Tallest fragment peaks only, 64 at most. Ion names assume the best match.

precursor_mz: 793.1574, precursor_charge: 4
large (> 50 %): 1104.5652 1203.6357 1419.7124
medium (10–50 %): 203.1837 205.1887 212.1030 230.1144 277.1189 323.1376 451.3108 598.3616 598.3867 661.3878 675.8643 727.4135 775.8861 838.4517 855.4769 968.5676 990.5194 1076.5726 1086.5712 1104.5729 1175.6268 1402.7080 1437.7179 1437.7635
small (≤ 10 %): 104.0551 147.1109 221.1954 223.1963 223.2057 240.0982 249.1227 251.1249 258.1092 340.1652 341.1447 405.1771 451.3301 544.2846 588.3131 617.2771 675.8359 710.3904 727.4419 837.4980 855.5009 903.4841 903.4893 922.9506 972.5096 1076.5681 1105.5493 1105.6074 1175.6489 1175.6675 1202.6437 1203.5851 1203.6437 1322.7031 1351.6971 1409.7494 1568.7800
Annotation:
1203.6357: b9
1419.7124: b11-H2O
451.3108: y1
598.3867: y2
1437.7179: b11
1104.5729: b8
1437.7635: y9-NH3
1086.5712: b8-H2O
968.5676: y5
990.5194: b7
277.1189: internal FE
838.4517: y4-NH3
675.8643: b10(2+)
230.1144: internal QT
775.8861: b12-H2O(2+)
1076.5726: a8
855.4769: y4
661.3878: b3
212.1030: internal QT-H2O
240.0982: internal EQ-H2O
903.4893: b6
249.1227: internal FE-CO
727.4419: y3
1568.7800: b12
258.1092: internal EQ
405.1771: internal FEQ
710.3904: y3-NH3
104.0551: immonium M
922.9506: b14(2+)
544.2846: b8-NH3(2+)
972.5096: b7-H2O
Peptide candidates:
* [+304.2054]-RAEGANSNVFSMFEQTQIQEFK[+304.2054] | high, 99%
Elemental formula: C125[13C]14H217N37[15N]2O43S
Calculated monoisotopic mass: 3168.6124 Da
Precursor error: -3.7 ppm
Matched intensity: 59%
Backbone bonds with an ion: 14 of 21
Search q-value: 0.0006
Stretches of unproven order: R1-E3, G4-N6, F13-E14, Q15-Q17

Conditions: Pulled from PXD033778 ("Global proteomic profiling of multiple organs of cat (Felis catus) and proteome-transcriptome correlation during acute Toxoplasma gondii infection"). Origin (species): Felis catus. Conditions of this sample: time: 7 days post-infection. The protease here was trypsin. Spectra from TripleTOF 5600.